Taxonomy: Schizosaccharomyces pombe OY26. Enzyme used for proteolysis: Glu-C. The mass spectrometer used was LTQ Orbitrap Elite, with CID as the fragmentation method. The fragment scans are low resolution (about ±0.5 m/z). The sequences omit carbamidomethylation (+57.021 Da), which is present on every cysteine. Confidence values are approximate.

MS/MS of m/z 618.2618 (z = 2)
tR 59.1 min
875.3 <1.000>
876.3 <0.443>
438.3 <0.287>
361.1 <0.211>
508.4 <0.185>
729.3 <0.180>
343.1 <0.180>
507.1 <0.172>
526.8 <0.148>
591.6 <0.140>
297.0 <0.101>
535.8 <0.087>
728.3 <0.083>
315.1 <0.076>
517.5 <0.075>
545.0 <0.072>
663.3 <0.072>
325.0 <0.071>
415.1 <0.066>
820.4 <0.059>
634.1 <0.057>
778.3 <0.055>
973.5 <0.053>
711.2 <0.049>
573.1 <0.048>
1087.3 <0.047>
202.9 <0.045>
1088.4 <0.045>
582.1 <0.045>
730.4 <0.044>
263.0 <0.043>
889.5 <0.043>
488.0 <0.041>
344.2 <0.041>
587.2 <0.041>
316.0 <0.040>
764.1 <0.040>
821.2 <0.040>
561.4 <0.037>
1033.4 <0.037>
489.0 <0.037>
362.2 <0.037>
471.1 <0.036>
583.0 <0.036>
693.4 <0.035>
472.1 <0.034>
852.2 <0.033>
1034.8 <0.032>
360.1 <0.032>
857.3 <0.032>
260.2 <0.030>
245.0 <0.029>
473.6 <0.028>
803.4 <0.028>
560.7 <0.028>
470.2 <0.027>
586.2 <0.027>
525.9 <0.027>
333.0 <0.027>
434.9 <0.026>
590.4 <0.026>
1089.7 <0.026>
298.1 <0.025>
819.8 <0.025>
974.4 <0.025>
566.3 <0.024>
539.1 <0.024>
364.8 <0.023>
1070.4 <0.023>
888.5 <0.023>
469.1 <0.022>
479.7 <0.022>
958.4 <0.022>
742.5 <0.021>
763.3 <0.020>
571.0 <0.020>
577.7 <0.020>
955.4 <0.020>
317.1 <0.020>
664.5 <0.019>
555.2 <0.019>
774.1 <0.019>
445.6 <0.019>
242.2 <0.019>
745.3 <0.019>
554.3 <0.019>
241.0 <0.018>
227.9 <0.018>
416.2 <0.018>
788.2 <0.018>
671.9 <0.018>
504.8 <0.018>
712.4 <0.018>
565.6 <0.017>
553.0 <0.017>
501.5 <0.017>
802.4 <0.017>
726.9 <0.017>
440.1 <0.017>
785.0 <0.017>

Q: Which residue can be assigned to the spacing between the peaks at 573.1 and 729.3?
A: They sit 156.2 apart, and that matches arginine (R) (residue mass 156.1).

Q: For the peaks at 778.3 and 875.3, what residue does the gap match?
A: gap=97.0; residue=proline (P); residue mass=97.1

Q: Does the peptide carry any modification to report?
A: No reportable modification.

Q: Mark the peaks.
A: 202.9 is b2 | 245.0 is y2-H2O | 263.0 is y2 | 333.0 is a4 | 343.1 is b4-H2O | 361.1 is b4 | 362.2 is b4 M+1 | 438.3 is y7 2+ | 507.1 is y4 | 508.4 is y9-H2O 2+ | 535.8 is b10-H2O 2+ | 573.1 is b6 | 663.3 is y5 | 711.2 is b7-H2O | 729.3 is b7 | 730.4 is b7 M+1 | 778.3 is y6 | 875.3 is y7 | 876.3 is y7 M+1 | 958.4 is y8-H2O | 973.5 is b9 | 974.4 is b9 M+1 | 1033.4 is y9 | 1070.4 is b10-H2O

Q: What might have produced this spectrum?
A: SDGTPDRPFDE (99%)

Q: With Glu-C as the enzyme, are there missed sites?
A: No missed sites.